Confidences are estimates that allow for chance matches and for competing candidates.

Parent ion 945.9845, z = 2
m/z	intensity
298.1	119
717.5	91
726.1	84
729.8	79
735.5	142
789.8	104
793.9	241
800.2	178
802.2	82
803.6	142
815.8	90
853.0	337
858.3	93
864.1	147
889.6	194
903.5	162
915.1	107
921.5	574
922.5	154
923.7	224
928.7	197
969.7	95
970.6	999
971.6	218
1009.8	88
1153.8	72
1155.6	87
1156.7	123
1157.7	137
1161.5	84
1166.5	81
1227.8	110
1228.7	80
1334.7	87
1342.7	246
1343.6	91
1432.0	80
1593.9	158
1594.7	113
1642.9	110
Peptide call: LK(+8)GEIDASVPEMEADLR(+10)
Confidence: 90%
Other possibilities: n/a
Modifications: a heavy SILAC label on K2 and a heavy SILAC label on R17
Calculated monoisotopic mass: 1889.9523 Da
Precursor error: +1.1 ppm
Matched intensity: 52%
Cleavages seen: 6 of 16
Protein match: AHNAK nucleoprotein (Ahnak, E9Q616)
Position in protein: 1907-1923
Organism: Mus musculus
Order not shown by the fragments: K2-I5, S8-V9, P10-D15, L16-R17
Assignments: 717.5 is b7-H2O, 735.5 is b7, 889.6 is y16++, 903.5 is b9-H2O, 921.5 is b9, 922.5 is b9 M+1, 970.6 is y8, 971.6 is y8 M+1, 1156.7 is y10, 1227.8 is y11, 1228.7 is y11 M+1, 1342.7 is y12, 1343.6 is y12 M+1, 1593.9 is b15, 1594.7 is b15 M+1

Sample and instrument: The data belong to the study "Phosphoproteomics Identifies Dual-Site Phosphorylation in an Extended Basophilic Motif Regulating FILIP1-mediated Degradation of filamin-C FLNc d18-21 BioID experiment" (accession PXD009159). Sample from Mus musculus. The sample: strain: C2; material: myotubes; treatment: electrical pulse stimulation 4 h; time: differentiation day 4; extract: streptavidin pull-down of biotinylated proteins; mixed conditions: BirA* control, BirA*-FLNc d18-21 with biotin, BirA*-FLNc d18-21 without biotin. The sample was digested using trypsin. MS instrument: LTQ Orbitrap Elite. Fragment tolerance: 0.5 m/z.